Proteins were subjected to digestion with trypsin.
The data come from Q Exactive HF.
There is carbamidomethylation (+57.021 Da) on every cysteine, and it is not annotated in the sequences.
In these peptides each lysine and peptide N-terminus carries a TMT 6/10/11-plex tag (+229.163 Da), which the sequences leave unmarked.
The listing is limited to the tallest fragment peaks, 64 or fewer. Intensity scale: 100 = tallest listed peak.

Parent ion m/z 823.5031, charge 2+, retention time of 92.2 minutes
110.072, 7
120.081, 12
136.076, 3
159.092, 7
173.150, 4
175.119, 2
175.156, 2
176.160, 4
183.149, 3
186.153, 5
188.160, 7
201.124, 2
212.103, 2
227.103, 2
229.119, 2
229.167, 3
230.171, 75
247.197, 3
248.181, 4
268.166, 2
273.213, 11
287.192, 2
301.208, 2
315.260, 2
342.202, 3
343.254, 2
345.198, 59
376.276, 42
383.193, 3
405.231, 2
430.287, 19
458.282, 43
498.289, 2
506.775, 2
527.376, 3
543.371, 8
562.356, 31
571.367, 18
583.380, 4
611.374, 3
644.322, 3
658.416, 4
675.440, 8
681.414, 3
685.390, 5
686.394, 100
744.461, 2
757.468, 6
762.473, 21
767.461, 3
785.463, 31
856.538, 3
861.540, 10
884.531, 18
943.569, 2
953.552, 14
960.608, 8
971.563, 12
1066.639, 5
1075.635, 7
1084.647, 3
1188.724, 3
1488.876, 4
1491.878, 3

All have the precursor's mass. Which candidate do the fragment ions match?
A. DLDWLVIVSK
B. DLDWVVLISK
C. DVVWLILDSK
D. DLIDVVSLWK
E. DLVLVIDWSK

D fits best.

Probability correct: 99%
Ion assignments: 376.276 = y1; 562.356 = y2; 675.440 = y3; 762.473 = y4; 861.540 = y5; 960.608 = y6; 1075.635 = y7; 1188.724 = y8; 345.198 = b1; 458.282 = b2; 571.367 = b3; 686.394 = b4; 785.463 = b5; 884.531 = b6; 971.563 = b7; 1084.647 = b8; 658.416 = y3-NH3; 744.461 = y4-H2O; 953.552 = b7-H2O; 1066.639 = b8-H2O; 430.287 = a2; 543.371 = a3; 757.468 = a5; 856.538 = a6; 943.569 = a7; 201.124 = internal SL; 229.119 = internal ID; 342.202 = internal LID; 159.092 = imm(W); 230.171 = whole tag